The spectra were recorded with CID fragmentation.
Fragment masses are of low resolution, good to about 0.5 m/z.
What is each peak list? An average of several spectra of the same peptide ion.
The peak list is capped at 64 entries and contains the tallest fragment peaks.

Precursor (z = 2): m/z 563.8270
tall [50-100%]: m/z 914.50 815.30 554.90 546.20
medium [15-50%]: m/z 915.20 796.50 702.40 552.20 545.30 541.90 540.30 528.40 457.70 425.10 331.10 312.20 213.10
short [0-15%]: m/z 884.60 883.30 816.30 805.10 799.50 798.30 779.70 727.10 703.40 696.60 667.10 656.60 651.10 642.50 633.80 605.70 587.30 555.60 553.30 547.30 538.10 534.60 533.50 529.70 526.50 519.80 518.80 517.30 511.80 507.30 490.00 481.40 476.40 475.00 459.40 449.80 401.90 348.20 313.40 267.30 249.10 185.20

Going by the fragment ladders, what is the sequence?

Precursor record: m/z 563.8270 | charge 2+ | neutral mass 1125.639 Da.

y series, C-terminal end first, starting from the mass of water plus a proton (19.018):
y 331.10: +312.08 = a mass that would fit R + R
y 459.40: +128.30 = K/Q
y 587.30: +127.90 = K/Q
y 702.40: +115.10 = D
y 815.30: +112.90 = L/I
y 914.50: +99.20 = V
Final y -> MH+: 212.15 = a gap (could be D + P, or L/I + V, in either order)

b series, N-terminal end first, starting from the mass of a proton (1.007):
b2 213.10: +212.09 = a gap (could be D + P, or L/I + V, in either order)
b3 312.20: +99.10 = V
b4 425.10: +112.90 = L/I
b5 540.30: +115.20 = D
b7 796.50: +256.20 = a mass that would fit K/Q + K/Q
b8 883.30: +86.80 = S
Last b ion to whole peptide (MH+, less water): 225.34 = a gap (could be K/Q + P, in either order)

Putting the steps together: (212.09 Da)VLD(K/Q)(K/Q)S(225.34 Da). This is not a full sequence. Any L could be I.

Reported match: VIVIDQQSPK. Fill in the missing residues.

212.09 Da is VI, whose residues add up to 212.152.
225.34 Da is PK, whose residues add up to 225.148.
Whole peptide: calculated 1125.639 Da, measured 1125.639.

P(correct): 0.99
Ion assignments:
a2	185.20
b2	213.10
b3	312.20
y3	331.10
b4	425.10
y8^2	457.70
y4	459.40
b5	540.30
p-18^2	554.90
y5	587.30
y6	702.40
y6+i	703.40
b7	796.50
y7-17	798.30
y7	815.30
y7+i	816.30
b8	883.30
y8	914.50